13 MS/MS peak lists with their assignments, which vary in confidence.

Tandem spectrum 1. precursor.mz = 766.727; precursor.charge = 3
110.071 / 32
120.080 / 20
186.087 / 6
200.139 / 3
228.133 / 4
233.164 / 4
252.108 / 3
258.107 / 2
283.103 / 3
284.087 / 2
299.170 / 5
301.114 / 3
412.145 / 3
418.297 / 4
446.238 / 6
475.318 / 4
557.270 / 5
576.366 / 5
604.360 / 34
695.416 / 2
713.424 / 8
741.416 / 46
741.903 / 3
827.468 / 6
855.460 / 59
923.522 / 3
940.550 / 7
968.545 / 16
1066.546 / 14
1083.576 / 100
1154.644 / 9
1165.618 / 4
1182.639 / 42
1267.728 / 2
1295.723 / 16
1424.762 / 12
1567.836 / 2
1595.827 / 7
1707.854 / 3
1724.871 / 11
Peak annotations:
mz,ion
110.071,imm H
446.238,y4
475.318,b2
557.270,y5-NH3
713.424,a4
741.416,b4
1154.644,a8
1165.618,b8-NH3
1182.639,b8
1567.836,a11
1595.827,b11
1707.854,b12-NH3
1724.871,b12
Candidates, best first:
  (tmtpro)-GLHEAELQQREEQAAQ(deam)R [0.35]
Observed mass: 2297.159 Da

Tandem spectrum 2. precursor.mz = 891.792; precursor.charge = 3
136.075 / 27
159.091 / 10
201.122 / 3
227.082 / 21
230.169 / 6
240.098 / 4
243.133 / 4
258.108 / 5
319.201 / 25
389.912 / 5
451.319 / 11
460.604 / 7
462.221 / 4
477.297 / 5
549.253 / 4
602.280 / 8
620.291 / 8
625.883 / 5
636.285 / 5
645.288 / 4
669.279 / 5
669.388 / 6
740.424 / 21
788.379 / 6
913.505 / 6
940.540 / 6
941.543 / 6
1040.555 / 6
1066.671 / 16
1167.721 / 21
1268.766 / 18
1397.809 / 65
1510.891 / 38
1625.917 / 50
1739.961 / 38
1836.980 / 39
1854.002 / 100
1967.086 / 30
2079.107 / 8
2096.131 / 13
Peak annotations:
mz,ion
477.297,b3++
625.883,b6-H2O++
1066.671,b4
1167.721,b5
1268.766,b6
1397.809,b7
1510.891,b8
1625.917,b9
Candidates, best first:
  (tmtpro)-SK(tmtpro)ELTTEIDSNIEQM(ox)SSH [0.70]
Observed mass: 2672.354 Da

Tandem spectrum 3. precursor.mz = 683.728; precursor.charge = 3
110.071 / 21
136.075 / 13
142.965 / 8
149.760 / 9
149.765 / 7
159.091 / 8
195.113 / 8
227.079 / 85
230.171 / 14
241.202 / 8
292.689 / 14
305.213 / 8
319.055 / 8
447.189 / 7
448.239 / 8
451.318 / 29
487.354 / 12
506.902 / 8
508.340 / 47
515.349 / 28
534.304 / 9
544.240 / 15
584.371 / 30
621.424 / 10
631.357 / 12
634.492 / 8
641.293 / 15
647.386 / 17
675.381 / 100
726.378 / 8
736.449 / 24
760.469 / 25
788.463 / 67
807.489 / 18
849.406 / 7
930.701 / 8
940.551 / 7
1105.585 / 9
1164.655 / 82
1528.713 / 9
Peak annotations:
mz,ion
136.075,imm Y
195.113,int PP
305.213,intact tag
447.189,int PYAD
451.318,y1
487.354,a2
508.340,y2
515.349,b2
534.304,y7++
544.240,int PPYAD
621.424,y3
631.357,y9++
641.293,int PPPYAD
647.386,a3
675.381,b3
736.449,y4
760.469,a4
788.463,b4
807.489,y5
1164.655,y8
Candidates, best first:
  (tmtpro)-PIC(cam)IPPPYADLGK(tmtpro) [0.99]
PTMs: a TMTpro tag on the N-terminus, carbamidomethylation on C3 and a TMTpro tag on K13
Monoisotopic mass: 2048.1626 Da
Observed mass: 2048.162 Da
Residues the ladder does not order: P1-I2, P7-Y8

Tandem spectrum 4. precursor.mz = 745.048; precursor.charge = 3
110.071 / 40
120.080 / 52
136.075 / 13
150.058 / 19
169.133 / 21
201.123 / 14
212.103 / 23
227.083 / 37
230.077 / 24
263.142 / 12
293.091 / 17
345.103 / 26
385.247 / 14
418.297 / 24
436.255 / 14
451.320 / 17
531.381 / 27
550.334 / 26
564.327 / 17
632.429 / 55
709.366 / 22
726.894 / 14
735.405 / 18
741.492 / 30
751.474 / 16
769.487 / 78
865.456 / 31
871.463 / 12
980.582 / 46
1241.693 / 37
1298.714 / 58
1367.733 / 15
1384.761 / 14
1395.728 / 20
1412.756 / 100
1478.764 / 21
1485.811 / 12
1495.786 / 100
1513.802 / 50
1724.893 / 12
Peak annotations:
mz,ion
110.071,imm H
120.080,imm F
150.058,y1
212.103,int PN
230.077,int DN
263.142,y2
345.103,int DND
385.247,b4++
418.297,b1
531.381,b2
564.327,b7++
632.429,b3
741.492,a4
751.474,b4-H2O
769.487,b4
871.463,b13++
980.582,b6
1241.693,b8
1298.714,b9
1384.761,a10
1395.728,b10-NH3
1412.756,b10
1485.811,a11
1495.786,b11-H2O
1513.802,b11
1724.893,b13-NH3
Candidates, best first:
  (tmtpro)-IITHPNFNGNTLDNDIM [0.99]
PTMs: a TMTpro tag on the N-terminus
Monoisotopic mass: 2232.1170 Da
Observed mass: 2232.122 Da
Residues the ladder does not order: P5-N6, L12-D13, N14-D15

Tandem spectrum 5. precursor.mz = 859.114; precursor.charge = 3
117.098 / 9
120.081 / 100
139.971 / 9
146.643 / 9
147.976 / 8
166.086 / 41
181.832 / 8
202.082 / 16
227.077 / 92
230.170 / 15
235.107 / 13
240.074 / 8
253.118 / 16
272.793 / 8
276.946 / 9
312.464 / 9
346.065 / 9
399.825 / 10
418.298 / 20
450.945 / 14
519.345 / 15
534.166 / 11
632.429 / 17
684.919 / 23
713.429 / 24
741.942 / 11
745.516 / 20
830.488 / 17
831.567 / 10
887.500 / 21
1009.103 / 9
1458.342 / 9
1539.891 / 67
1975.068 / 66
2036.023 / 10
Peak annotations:
mz,ion
120.081,imm F
166.086,y1
202.082,int SGG
235.107,y2-H2O
253.118,y2
418.298,b1
684.919,b8++
713.429,b9++
741.942,b10++
887.500,b13++
1539.891,b11
1975.068,b16
Candidates, best first:
  (tmtpro)-ISSSK(tmtpro)GSLGGGFSSGGFSGGSF [0.90]
PTMs: a TMTpro tag on the N-terminus and a TMTpro tag on K5
Monoisotopic mass: 2574.3211 Da
Observed mass: 2574.320 Da
Residues the ladder does not order: S2-L8, F12-S13, S14-G16, F17-G20

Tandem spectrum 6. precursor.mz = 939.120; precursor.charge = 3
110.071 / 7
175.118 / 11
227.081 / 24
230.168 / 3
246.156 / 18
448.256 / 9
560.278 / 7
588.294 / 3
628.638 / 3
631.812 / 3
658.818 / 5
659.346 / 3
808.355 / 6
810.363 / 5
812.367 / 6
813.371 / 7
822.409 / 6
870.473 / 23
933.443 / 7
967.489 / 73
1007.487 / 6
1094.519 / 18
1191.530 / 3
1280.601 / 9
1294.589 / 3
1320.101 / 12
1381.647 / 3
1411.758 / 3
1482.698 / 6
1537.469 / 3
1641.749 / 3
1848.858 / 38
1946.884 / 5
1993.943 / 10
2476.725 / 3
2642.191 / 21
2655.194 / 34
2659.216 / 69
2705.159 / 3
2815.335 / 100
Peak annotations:
mz,ion
110.071,imm H
175.118,y1
246.156,y2
560.278,y6
588.294,b7++
631.812,b8++
658.818,b9-NH3++
659.346,y7
812.367,y16-NH3++
822.409,y8
933.443,b14++
967.489,b5
1007.487,y10
1094.519,y11
1280.601,y12
1381.647,y13
1482.698,y14
1848.858,y18
1993.943,b15
2815.335,p
Candidates, best first:
  (tmtpro)-NNYRN(deam)AHSATTWSGQYVGGAEAR [0.90]
  (tmtpro)-N(deam)NYRNAHSATTWSGQYVGGAEAR [0.05]
PTMs: a TMTpro tag on the N-terminus and deamidation on N5
Monoisotopic mass: 2814.3395 Da
Observed mass: 2814.338 Da
Residues the ladder does not order: N1-N5, A6-H7, G18-E21

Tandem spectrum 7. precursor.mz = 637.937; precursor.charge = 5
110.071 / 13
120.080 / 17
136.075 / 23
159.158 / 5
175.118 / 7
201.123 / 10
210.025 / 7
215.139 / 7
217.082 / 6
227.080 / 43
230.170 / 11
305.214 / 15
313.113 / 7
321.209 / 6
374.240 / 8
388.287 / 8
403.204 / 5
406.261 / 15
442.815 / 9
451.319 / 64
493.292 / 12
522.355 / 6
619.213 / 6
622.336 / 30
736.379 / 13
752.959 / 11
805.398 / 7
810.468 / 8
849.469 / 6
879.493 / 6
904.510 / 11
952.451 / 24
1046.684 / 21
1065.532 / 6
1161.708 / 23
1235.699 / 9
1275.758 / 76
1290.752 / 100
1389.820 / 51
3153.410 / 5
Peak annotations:
mz,ion
136.075,imm Y
217.082,int SQ(deam)
305.214,intact tag
406.261,b1
451.319,y1
493.292,b2
622.336,b3
736.379,b4
805.398,b5-H2O
952.451,b6
1046.684,y3
1065.532,b7
1161.708,y4
1290.752,y5
1389.820,y6
Candidates, best first:
  (tmtpro)-TSQ(deam)NSELNNM(ox)QDLVEDYK(tmtpro)K(tmtpro) [0.95]
PTMs: a TMTpro tag on the N-terminus, deamidation on Q3, oxidation on M10, a TMTpro tag on K18 and a TMTpro tag on K19
Monoisotopic mass: 3184.6380 Da
Observed mass: 3184.649 Da
Residues the ladder does not order: S5-E6, N8-L13, Y17-K18

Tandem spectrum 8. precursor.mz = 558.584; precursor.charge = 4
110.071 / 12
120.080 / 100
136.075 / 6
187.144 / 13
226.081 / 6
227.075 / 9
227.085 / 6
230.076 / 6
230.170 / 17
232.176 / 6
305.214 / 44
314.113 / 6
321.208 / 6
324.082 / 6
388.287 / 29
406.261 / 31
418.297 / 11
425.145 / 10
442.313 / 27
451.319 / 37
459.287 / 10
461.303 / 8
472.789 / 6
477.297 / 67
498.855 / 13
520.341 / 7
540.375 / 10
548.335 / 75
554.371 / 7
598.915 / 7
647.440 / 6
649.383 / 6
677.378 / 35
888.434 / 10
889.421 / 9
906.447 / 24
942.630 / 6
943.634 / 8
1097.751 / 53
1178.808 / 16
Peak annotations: none made
Candidates, best first: unknown
Observed mass: 2230.307 Da

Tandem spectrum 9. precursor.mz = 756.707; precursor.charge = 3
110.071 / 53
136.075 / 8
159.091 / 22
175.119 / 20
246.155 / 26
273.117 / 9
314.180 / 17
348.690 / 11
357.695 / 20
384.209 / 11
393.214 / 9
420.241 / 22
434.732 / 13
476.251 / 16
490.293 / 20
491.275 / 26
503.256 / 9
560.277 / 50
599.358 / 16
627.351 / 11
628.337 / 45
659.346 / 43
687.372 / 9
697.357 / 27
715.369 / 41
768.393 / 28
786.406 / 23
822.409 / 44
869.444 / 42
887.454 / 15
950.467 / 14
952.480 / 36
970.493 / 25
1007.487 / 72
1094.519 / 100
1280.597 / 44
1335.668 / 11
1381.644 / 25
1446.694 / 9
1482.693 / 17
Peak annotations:
mz,ion
110.071,imm H
136.075,imm Y
159.091,imm W
175.119,y1
246.155,y2
273.117,int SGQ
420.241,b1
491.275,b2
503.256,y5
560.277,y6
628.337,b3
659.346,y7
687.372,a4
697.357,b4-H2O
715.369,b4
768.393,b5-H2O
786.406,b5
822.409,y8
869.444,b6-H2O
887.454,b6
950.467,y9
970.493,b7-H2O
1007.487,y10
1094.519,y11
1280.597,y12
1381.644,y13
1446.694,b11
1482.693,y14
Candidates, best first:
  (tmtpro)-N(deam)AHSATTWSGQYVGGAEAR [0.99]
PTMs: a TMTpro tag on the N-terminus and deamidation on N1
Monoisotopic mass: 2267.0892 Da
Observed mass: 2267.099 Da
Residues the ladder does not order: G15-E17

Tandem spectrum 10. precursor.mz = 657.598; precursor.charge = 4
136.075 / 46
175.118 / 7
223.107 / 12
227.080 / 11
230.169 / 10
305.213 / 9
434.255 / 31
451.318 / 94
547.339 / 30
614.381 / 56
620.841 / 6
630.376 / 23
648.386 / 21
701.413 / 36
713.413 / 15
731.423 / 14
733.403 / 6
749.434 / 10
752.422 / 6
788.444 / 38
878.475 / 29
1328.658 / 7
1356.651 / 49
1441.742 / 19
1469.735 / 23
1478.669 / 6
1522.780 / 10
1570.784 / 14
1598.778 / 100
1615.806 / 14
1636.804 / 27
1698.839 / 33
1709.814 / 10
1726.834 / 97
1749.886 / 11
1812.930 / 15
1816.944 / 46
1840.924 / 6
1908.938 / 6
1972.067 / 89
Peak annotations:
mz,ion
136.075,imm Y
305.213,intact tag
434.255,b1
451.318,y1
547.339,b2
614.381,y2
630.376,b3-H2O
648.386,b3
701.413,y3
731.423,b4-H2O
749.434,b4
788.444,y4
878.475,b5
1328.658,a9
1356.651,b9
1441.742,a10
1469.735,b10
1570.784,a11
1598.778,b11
1636.804,y11
1698.839,a12
1709.814,b12-NH3
1726.834,b12
1749.886,y12
1908.938,b14-H2O
Candidates, best first:
  (tmtpro)-ELTTEIDNNIEQISSYK(tmtpro) plus a sodium ion in place of a proton (+21.982 Da), site not determined [0.90]
Observed mass: 2626.363 Da

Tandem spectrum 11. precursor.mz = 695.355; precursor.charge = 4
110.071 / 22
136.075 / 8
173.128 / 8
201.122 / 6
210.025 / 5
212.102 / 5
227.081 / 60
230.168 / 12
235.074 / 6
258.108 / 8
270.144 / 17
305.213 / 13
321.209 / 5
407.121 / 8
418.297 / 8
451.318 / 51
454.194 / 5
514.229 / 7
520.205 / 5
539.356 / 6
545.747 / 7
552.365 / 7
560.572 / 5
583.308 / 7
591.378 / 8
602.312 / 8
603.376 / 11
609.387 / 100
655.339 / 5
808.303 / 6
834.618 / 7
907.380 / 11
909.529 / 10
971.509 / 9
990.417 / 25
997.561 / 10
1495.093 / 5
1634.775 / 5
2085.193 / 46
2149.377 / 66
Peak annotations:
mz,ion
235.074,b2
305.213,intact tag
407.121,b4
451.318,y1
520.205,b5
591.378,y3-H2O
609.387,y3
907.380,b9
909.529,y6
990.417,b10-H2O
Candidates, best first:
  M(ox)SGDLSSNVTVSVTSSTISSNVASK(tmtpro) [0.90]
PTMs: oxidation on M1 and a TMTpro tag on K25
Monoisotopic mass: 2777.3925 Da
Observed mass: 2777.391 Da
Residues the ladder does not order: M1-S2, G3-D4, S6-V9, T10-S19, S20-V22, A23-S24

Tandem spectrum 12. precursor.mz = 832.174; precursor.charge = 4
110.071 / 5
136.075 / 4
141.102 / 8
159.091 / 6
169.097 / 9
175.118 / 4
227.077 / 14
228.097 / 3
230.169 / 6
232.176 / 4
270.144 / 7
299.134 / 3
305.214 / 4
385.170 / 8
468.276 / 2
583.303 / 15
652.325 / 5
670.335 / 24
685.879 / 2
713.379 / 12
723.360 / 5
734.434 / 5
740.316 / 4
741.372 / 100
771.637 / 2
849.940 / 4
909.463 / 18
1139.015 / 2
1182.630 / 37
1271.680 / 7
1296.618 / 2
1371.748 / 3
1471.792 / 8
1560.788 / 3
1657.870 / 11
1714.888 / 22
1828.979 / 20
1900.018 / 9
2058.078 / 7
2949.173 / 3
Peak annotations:
mz,ion
136.075,imm Y
141.102,int AP-CO
159.091,imm W
169.097,int AP
175.118,y1
270.144,int PAT
305.214,intact tag
385.170,int PATD
468.276,b1
583.303,b2
652.325,b3-H2O
670.335,b3
685.879,y8++
713.379,a4
723.360,b4-H2O
741.372,b4
909.463,b6
1271.680,y7
1471.792,y9
1657.870,y10
1714.888,y11
Candidates, best first:
  (tmtpro)-YDSAPATDGSGTALGWTVAW(ox)K(tmtpro)NNYR [0.35]
Observed mass: 3324.667 Da

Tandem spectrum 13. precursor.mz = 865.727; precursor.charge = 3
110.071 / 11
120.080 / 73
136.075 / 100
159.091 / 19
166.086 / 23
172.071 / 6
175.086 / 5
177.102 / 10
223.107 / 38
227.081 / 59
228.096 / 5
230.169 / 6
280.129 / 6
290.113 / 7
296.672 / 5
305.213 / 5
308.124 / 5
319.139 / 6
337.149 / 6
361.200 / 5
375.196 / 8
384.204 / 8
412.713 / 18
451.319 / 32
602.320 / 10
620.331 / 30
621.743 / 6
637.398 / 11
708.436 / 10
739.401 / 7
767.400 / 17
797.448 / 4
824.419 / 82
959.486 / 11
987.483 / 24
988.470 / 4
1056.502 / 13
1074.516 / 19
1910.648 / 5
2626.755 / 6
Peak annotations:
mz,ion
120.080,imm F
136.075,imm Y
166.086,y1
172.071,int GGG
223.107,y2
280.129,y3
290.113,int GYS-H2O
305.213,intact tag
308.124,int GYS
319.139,y4-H2O
337.149,y4
602.320,b5-H2O
620.331,b5
739.401,a6
767.400,b6
824.419,b7
959.486,a8
987.483,b8
1056.502,b9-H2O
1074.516,b9
Candidates, best first:
  (tmtpro)-GGGGSFGYSYGGGSGGGFSASSLGGGF [0.90]
PTMs: a TMTpro tag on the N-terminus
Monoisotopic mass: 2594.1634 Da
Observed mass: 2594.159 Da
Residues the ladder does not order: G1-S5, Y10-L23

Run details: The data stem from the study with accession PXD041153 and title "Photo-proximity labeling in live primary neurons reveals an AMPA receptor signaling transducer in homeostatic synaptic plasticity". Sample source (organism): Rattus norvegicus. Proteins were digested with trypsin. Instrument for these spectra: Orbitrap Exploris 480. Fragment peaks have been charge-reduced to 1+ wherever their charge could be determined.